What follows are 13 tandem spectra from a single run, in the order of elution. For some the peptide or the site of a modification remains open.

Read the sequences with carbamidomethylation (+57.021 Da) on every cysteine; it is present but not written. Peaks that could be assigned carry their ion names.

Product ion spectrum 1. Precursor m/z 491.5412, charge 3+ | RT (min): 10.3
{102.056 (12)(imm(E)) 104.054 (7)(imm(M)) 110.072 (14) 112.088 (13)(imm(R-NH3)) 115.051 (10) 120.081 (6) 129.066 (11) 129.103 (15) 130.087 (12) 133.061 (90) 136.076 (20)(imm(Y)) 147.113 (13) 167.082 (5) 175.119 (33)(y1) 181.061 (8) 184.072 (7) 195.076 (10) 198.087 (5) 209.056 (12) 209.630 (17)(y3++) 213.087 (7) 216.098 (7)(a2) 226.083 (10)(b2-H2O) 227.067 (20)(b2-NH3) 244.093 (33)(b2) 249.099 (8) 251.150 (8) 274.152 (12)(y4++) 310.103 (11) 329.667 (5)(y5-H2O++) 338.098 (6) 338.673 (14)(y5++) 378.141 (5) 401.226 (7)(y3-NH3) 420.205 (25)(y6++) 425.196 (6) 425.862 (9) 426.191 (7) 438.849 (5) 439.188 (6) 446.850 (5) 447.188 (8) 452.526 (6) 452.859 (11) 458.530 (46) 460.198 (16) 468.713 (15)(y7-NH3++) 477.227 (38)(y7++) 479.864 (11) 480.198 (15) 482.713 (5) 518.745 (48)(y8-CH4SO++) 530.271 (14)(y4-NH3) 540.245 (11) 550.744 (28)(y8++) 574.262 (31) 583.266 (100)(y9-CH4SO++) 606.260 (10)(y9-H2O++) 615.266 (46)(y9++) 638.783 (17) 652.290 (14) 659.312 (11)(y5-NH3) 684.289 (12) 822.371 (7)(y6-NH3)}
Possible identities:
1. DQEM[+15.9949]NYEESRR	99%

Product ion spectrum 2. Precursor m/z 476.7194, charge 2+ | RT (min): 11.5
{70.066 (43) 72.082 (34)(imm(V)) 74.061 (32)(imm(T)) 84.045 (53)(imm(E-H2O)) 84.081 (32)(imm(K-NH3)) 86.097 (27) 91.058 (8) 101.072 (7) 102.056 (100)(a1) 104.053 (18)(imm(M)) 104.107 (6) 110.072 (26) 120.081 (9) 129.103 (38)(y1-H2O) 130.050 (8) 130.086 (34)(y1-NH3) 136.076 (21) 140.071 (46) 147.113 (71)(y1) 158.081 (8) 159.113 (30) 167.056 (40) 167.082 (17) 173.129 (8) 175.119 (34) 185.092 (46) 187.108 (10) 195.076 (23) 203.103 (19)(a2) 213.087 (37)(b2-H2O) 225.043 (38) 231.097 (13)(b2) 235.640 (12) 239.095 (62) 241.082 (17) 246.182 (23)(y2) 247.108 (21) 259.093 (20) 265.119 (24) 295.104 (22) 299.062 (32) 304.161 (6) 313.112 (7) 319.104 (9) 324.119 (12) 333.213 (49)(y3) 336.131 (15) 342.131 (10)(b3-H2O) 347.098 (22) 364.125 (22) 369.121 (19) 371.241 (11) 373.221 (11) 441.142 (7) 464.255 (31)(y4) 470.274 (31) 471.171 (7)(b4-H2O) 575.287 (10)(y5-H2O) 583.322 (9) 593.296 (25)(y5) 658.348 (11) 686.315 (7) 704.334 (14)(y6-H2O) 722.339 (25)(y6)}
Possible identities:
1. ETEEMSVK	99%

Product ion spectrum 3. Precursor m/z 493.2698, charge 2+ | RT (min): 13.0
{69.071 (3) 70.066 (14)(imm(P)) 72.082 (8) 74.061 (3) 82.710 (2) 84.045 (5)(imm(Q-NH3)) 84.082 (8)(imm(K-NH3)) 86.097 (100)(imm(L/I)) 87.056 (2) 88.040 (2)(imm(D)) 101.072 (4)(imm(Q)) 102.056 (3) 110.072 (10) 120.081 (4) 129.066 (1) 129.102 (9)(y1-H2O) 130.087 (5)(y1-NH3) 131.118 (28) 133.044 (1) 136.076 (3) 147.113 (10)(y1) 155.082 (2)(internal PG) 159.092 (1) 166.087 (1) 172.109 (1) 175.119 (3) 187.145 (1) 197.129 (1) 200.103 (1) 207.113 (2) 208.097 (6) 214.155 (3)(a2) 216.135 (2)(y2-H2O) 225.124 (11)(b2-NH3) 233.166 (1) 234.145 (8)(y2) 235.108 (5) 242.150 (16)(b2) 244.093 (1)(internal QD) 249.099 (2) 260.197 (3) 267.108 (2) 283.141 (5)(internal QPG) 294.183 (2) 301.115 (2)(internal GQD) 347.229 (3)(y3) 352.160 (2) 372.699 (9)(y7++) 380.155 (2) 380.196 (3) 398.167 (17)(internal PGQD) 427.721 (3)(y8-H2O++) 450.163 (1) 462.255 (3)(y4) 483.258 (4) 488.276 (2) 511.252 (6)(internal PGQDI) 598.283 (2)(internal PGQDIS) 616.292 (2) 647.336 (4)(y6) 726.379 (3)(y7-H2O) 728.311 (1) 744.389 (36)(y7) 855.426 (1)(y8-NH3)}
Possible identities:
1. IQPGQDISK	99%

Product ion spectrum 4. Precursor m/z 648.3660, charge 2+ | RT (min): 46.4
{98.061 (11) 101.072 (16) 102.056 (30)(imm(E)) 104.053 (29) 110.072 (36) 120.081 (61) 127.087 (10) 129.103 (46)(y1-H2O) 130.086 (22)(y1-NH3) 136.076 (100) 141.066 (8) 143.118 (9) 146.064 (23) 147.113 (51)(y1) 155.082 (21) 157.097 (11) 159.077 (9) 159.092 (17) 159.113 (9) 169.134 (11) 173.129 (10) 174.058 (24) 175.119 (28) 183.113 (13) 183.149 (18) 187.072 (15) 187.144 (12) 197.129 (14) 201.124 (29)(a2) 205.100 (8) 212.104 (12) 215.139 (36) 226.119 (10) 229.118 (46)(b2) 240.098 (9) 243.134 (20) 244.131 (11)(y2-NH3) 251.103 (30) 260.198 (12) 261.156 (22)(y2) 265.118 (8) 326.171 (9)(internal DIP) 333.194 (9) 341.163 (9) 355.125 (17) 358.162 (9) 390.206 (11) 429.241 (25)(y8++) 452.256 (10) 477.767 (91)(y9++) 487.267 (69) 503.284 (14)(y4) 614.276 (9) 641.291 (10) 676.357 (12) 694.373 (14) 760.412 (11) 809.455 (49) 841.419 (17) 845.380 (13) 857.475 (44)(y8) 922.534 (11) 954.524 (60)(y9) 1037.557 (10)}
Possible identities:
1. IDIPPGSILENK	99%

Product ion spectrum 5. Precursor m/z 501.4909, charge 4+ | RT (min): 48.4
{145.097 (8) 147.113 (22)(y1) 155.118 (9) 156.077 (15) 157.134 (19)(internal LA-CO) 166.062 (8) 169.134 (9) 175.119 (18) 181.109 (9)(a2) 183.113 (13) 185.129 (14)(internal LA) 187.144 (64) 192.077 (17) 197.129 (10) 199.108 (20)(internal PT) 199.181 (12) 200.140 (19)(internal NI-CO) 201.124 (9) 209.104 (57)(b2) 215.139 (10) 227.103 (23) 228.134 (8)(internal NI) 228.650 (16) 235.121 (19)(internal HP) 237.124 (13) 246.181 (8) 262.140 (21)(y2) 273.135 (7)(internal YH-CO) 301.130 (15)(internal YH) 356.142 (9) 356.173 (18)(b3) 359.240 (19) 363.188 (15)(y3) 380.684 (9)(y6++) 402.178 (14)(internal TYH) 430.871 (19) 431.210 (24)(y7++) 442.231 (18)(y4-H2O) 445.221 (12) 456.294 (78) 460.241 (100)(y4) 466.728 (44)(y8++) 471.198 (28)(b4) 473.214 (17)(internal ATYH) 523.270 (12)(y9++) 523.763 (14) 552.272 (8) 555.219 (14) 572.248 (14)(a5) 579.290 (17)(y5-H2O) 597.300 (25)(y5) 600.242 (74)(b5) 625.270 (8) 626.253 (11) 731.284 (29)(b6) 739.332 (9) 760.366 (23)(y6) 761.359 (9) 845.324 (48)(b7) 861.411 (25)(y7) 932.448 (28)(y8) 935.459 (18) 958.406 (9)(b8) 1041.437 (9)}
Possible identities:
1. AHFDEMNILATYHPTDK	99%

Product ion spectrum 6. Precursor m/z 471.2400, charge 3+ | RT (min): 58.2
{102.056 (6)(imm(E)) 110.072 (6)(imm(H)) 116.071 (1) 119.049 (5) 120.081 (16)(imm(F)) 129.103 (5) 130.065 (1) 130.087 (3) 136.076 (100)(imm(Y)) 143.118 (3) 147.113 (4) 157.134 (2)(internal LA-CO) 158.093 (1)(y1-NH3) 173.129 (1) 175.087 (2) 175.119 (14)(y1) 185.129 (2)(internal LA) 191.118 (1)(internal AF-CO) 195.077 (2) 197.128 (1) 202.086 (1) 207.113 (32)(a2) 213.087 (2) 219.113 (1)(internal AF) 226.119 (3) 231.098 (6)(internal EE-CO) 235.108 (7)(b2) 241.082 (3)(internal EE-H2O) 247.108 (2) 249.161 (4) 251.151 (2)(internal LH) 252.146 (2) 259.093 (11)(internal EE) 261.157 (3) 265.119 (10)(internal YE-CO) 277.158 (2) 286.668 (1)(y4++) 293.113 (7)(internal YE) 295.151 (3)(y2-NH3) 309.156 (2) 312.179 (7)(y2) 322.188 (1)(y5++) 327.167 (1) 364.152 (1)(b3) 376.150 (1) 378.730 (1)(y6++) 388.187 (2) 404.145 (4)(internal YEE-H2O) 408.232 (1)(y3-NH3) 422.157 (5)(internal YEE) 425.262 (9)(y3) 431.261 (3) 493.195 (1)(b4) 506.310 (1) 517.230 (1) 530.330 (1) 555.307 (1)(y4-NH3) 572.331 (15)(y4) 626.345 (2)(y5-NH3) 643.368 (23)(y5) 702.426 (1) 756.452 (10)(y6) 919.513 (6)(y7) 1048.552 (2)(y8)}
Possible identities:
1. AYEEYLAFLHR	99%

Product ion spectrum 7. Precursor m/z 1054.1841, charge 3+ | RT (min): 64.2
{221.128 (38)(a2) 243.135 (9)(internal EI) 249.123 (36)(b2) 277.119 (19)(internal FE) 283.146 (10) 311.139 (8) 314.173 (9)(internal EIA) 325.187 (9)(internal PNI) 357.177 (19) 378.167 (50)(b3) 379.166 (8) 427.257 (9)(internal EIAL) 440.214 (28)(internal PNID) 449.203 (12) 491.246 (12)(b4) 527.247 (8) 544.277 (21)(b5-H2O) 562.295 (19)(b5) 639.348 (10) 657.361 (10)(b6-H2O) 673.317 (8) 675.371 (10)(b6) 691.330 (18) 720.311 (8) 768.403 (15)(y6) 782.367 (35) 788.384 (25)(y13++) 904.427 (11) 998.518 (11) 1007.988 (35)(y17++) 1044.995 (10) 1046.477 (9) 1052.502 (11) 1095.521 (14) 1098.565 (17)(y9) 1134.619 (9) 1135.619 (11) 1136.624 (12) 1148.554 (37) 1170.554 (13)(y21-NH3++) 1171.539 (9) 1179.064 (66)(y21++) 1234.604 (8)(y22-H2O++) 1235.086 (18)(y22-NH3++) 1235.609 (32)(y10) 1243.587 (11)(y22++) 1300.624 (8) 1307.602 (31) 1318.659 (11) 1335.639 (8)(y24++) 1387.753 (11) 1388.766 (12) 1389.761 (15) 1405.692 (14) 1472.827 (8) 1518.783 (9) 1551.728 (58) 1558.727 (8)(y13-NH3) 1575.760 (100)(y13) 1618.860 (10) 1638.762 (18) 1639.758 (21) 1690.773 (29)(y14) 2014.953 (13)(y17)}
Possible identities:
1. TFEIALEPASSPNIDPNEHTTQFMTITR	90%

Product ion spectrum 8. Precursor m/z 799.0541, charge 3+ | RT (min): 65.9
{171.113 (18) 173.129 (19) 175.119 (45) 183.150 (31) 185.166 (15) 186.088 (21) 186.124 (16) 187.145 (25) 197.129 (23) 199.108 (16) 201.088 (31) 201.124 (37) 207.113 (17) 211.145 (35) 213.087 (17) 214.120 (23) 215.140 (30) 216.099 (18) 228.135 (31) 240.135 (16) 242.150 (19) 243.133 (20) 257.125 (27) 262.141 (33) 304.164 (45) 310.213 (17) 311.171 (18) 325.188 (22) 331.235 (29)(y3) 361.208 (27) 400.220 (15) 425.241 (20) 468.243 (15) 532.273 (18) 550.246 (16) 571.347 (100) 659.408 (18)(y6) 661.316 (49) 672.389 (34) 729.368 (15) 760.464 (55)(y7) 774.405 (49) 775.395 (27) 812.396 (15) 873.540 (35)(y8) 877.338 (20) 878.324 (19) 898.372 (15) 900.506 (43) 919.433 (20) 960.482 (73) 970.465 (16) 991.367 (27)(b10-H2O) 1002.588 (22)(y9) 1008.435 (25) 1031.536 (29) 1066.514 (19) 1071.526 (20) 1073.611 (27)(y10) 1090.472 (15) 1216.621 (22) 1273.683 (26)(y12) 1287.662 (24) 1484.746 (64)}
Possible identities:
1. TDGDDSETSTIAEAEITNTIALK	90%
Probable co-eluting peptide: YADNSAADSLVAGQMDLTPLVDK (3+, m/z 798.72): y2 262.141, y3 361.208, y5 571.347, y6 672.389, y8 900.506, y11 1216.621, y12 1287.662

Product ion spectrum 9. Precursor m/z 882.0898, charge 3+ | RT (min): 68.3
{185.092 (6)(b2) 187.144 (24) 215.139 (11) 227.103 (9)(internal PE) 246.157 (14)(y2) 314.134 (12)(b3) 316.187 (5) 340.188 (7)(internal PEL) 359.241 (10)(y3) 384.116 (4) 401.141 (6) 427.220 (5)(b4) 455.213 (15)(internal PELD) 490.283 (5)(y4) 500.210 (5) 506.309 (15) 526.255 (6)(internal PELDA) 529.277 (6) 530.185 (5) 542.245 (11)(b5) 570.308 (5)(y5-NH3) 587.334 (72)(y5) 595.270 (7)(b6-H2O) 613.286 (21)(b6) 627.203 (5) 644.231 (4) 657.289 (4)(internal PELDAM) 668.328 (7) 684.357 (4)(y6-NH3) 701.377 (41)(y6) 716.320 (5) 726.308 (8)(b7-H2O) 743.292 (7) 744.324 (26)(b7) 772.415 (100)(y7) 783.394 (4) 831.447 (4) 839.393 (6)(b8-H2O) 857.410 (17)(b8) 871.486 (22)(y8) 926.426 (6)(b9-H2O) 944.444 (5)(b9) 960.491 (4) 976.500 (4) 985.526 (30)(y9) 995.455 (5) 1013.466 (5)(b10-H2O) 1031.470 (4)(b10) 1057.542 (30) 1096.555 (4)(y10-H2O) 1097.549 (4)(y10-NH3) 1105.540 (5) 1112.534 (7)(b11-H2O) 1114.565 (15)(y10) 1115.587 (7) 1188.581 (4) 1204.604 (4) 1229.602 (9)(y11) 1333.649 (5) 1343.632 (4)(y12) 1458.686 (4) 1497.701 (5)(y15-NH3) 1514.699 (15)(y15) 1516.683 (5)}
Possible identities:
1. SPELDAMLSSVGGGNDENVANPMLAR	99%

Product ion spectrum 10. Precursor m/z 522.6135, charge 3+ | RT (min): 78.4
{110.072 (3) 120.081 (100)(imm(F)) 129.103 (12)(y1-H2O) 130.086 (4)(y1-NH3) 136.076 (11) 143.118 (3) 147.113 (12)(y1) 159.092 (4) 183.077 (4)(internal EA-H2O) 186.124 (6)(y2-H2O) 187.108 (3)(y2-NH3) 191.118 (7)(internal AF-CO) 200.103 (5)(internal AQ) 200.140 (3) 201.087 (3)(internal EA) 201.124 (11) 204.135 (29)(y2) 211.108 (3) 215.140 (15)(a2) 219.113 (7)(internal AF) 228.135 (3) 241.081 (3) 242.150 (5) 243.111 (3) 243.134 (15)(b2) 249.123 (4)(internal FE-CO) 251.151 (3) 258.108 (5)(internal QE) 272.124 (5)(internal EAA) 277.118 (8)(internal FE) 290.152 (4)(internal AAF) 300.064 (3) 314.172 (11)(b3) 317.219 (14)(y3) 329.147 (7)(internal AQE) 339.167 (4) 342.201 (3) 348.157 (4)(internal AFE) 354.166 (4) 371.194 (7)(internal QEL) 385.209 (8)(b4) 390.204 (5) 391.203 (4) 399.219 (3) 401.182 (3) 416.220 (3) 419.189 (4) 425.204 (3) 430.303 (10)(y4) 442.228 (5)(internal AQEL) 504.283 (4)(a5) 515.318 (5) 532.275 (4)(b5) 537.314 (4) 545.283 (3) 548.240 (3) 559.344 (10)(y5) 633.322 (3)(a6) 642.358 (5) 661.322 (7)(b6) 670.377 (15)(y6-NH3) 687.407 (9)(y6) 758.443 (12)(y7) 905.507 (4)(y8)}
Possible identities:
1. LEAAFEFAQELIGK	99%

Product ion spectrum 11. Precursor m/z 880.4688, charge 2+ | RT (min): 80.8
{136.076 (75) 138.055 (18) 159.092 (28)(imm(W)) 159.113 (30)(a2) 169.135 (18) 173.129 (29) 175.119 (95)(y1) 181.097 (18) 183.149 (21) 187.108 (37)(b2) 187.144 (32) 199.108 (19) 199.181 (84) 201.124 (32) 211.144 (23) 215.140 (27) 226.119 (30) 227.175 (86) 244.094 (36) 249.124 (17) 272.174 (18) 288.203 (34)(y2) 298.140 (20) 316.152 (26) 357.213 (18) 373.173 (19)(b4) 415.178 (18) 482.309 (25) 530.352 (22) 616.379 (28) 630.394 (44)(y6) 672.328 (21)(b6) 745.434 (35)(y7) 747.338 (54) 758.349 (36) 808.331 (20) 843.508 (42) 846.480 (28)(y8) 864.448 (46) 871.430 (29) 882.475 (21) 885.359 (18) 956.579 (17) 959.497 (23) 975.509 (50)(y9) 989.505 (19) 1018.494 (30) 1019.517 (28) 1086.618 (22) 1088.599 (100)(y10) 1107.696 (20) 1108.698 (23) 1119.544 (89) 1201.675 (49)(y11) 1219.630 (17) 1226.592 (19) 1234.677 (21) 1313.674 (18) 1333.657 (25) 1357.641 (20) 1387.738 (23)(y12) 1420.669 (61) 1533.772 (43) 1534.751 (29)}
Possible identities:
1. SVADWILETDGTALLR	99%

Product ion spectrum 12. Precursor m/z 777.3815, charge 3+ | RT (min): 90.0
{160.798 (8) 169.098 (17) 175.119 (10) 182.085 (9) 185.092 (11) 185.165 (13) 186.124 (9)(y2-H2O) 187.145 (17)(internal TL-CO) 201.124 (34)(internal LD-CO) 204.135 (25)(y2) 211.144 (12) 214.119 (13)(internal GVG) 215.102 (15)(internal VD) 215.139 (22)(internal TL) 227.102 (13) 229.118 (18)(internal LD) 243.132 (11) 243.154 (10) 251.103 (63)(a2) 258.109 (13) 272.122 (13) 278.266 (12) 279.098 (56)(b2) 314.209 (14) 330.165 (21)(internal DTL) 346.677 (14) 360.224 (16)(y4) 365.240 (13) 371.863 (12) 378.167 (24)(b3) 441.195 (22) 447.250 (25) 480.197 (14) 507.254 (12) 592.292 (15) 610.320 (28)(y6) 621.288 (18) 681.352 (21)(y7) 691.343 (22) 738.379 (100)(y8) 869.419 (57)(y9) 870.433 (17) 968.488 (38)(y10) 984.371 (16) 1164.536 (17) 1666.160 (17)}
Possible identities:
1. DYVDGVGDTLDLVVMGAYSGVGK	90%

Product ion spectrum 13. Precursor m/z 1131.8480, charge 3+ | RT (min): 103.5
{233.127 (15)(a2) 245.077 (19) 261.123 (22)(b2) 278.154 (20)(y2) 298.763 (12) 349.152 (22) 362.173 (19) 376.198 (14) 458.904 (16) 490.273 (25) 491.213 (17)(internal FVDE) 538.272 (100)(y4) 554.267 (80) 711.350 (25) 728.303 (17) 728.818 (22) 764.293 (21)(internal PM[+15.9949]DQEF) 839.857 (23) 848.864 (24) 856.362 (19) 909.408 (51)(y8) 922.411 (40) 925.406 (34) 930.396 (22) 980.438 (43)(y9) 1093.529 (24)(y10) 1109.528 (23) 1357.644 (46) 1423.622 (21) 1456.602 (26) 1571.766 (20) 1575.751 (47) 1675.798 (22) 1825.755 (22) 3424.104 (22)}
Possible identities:
1. YPM[+15.9949]DQEFSVDNLQQFVDEVLAGNAEPYMK	60%
2. something unlisted	40%

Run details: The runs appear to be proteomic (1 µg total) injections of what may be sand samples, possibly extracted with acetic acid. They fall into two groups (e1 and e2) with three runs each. Digested with trypsin. Dissociation method: HCD.